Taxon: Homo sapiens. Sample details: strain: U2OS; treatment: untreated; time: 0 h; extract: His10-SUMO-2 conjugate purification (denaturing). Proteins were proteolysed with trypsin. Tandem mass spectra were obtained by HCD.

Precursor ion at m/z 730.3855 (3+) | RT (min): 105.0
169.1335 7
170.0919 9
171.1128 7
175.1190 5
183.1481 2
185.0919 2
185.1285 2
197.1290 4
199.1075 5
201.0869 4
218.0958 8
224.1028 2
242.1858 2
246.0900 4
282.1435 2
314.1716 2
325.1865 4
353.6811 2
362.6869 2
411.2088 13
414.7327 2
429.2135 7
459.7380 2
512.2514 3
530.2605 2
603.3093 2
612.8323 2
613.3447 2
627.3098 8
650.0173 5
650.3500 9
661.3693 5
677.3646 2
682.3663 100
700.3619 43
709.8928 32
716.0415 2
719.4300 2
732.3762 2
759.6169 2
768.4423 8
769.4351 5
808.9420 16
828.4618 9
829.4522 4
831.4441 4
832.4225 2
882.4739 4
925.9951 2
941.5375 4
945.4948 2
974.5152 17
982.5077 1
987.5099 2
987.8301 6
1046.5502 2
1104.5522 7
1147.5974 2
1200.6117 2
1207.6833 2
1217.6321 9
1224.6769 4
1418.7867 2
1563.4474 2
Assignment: [+43.0058]-TPPSFPTPPPWLKPGELER (99%)
Modified residues: carbamylation on the N-terminus | Monoisotopic mass: 2188.1317 Da | Mass error: +1.4 ppm | Matched intensity: 65% | Protein: Autism susceptibility gene 2 protein (AUTS2, Q8WXX7) | Location: 799-817 | Species: Homo sapiens | Order not fixed by the main ion series: P6-T7, P10-W11, G15-E18
Interpreted peaks: 175.1190 is y1, 224.1028 is b2-H2O, 282.1435 is internal-PPS, 414.7327 is y7^2+, 429.2135 is internal-PPSF, 530.2605 is internal-PSFPT, 603.3093 is y5, 612.8323 is y10^2+, 627.3098 is internal-PPSFPT, 650.0173 is y17^3+, 650.3500 is y17^3+ isotope, 661.3693 is y11^2+, 682.3663 is y18^3+, 700.3619 is y6, 709.8928 is y12^2+, 808.9420 is y14^2+, 828.4618 is y7, 882.4739 is y15^2+, 925.9951 is y16^2+, 941.5375 is y8, 974.5152 is y17^2+, 1224.6769 is y10, 1418.7867 is y12